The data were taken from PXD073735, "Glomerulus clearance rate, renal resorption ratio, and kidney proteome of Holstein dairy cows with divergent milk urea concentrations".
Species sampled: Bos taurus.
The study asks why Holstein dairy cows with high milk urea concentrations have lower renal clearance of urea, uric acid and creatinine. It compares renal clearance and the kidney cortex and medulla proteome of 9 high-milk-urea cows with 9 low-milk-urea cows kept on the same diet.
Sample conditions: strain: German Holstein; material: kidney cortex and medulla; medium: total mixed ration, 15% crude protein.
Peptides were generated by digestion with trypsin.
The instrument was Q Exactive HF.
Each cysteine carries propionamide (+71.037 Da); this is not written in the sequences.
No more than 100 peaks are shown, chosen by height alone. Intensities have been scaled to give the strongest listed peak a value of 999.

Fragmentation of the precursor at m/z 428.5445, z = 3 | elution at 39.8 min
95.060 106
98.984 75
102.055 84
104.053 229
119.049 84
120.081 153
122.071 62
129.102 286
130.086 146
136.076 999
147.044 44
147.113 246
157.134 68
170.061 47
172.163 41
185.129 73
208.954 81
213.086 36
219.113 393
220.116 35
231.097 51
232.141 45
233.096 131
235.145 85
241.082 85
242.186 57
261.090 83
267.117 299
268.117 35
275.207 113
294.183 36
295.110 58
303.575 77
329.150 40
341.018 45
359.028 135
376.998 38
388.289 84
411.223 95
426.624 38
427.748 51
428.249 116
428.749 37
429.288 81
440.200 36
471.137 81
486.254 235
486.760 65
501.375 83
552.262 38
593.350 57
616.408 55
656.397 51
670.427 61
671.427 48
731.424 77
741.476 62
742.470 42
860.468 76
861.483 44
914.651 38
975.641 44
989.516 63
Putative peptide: YMEEN[+0.9840]DLLKK
Conf.: very high
Calculated monoisotopic mass: 1282.6115 Da; Precursor error: +0.1 ppm; Intensity explained: 54%; Bond coverage: 8 of 9; Protein: B-cell receptor-associated protein (BCAP31, Q5E9F1); Protein positions: 150-159; Protein's organism: Bos taurus; Residues the ladder does not order: Y1-M2
Interpreted peaks:
mz,ion
102.055,E immonium
104.053,M immonium
129.102,y1-H2O
130.086,y1-NH3
136.076,Y immonium
147.113,y1
233.096,internal-ME-CO
242.186,internal-LK
261.090,internal-ME
267.117,a2
275.207,y2
295.110,b2
388.289,y3
486.254,y8-H2O²⁺
486.760,y8-H2O²⁺ isotope
501.375,y4
552.262,y9-NH3²⁺
616.408,y5
731.424,y6
860.468,y7
989.516,y8